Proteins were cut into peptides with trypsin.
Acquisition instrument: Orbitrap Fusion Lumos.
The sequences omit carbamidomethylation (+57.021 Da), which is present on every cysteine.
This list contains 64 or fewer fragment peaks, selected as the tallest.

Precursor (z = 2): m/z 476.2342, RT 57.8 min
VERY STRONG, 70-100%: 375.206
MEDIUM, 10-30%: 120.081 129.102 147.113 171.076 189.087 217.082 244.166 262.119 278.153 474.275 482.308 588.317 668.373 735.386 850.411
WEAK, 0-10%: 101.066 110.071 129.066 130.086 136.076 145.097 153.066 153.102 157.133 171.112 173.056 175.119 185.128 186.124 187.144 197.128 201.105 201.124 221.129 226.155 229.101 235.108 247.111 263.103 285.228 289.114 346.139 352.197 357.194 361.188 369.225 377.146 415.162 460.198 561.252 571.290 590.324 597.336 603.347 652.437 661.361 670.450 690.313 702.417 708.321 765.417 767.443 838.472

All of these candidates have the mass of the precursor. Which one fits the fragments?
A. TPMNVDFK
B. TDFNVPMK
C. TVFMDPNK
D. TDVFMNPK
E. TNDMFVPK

TDFNVPMK, listed as B. Tally of matched b and y ions: 2 for A, 8 for B, 3 for C, 5 for D and 3 for E.

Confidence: 0.99
Assignments:
| m/z | ion |
|---|---|
| 375.206 | y3 |
| 735.386 | y6 |
| 120.081 | Imm-F |
| 189.087 | a2 |
| 217.082 | b2 |
| 147.113 | y1 |
| 262.119 | internal FN |
| 474.275 | y4 |
| 850.411 | y7 |
| 278.153 | y2 |
| 129.102 | y1-H2O |
| 588.317 | y5 |
| 229.101 | internal PM |
| 201.105 | internal PM-CO |
| 377.146 | internal DFN |
| 130.086 | y1-NH3 |
| 235.108 | internal DF-CO |
| 357.194 | y3-H2O |
| 571.290 | y5-NH3 |
| 361.188 | internal FNV |
| 263.103 | internal DF |
| 346.139 | b3-H2O |
| 197.128 | internal VP |